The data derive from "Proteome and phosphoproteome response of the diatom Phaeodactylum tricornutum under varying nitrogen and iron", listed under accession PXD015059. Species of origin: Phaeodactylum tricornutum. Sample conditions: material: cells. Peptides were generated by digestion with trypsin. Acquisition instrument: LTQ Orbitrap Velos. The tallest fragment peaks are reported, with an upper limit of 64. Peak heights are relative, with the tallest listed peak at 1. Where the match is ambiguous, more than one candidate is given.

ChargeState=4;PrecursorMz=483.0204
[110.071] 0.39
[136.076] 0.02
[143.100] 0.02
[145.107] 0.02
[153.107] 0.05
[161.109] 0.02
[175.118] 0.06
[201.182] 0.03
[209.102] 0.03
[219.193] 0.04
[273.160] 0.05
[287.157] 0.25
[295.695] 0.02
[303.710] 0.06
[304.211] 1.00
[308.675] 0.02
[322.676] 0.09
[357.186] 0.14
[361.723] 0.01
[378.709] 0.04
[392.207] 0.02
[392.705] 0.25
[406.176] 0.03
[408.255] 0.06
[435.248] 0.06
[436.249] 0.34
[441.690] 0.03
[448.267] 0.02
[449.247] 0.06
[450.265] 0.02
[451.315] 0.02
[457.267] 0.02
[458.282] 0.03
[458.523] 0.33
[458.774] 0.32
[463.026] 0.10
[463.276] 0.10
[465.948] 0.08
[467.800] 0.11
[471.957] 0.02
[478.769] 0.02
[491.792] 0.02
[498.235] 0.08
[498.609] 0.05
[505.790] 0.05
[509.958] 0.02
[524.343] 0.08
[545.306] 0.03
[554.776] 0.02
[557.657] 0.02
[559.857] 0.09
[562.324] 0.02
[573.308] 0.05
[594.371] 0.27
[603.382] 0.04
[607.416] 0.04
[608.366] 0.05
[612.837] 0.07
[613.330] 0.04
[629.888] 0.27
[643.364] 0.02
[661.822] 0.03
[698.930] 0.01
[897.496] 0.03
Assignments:
- y1 +R, 175.118
- y2 +K(+304.21), 607.416
- y2^2, 304.211
- y3^2 +D, 361.723
- y5^2 +LV, 467.800
- y6^2 +L, 524.343
- y7^2 +A, 559.857
- y8^2 +S(+79.97), 643.364
- y10^3 +HA, 498.609
- b1 +(+304.21)-M, 436.249
- b2 +H, 573.308
- b2^2, 287.157
- b3^2 +A, 322.676
- b4^2 +S(+79.97), 406.176
- b5^2 +A, 441.690
- b6^2 +L, 498.235
- b7^2 +L, 554.776
- b9^2 +VD, 661.822
- y2-NH3^2, 295.695
- y8-H3PO4^2, 594.371
- y9-H3PO4^2, 629.888
- b4-H3PO4^2, 357.186
- b5-H3PO4^2, 392.705
- b6-H3PO4, 897.496
- b6-H3PO4^2, 449.247
- b7-H3PO4^2, 505.790
- b9-H3PO4^2, 612.837
- a1, 408.255
- a2, 545.306
- precursor-H3PO4^4, 458.523
- HA internal, 209.102
- imm. H, 110.071
- precursor-H3PO4^4 isotope, 458.774
Proposed peptides: {"(+304.21)-MHAS(+79.97)ALLVDK(+304.21)R": "near certain"}
Mods: an iTRAQ 8-plex tag on the N-terminus, phosphorylation on S4 and an iTRAQ 8-plex tag on K10
Calculated mass: 1928.0528 Da
Intensity explained: 81%
Bonds covered: 10 of 10
Source protein: Uncharacterized protein (PHATR_44011, B5Y527)
Protein's organism: Phaeodactylum tricornutum
Measured neutral mass: 1928.052 Da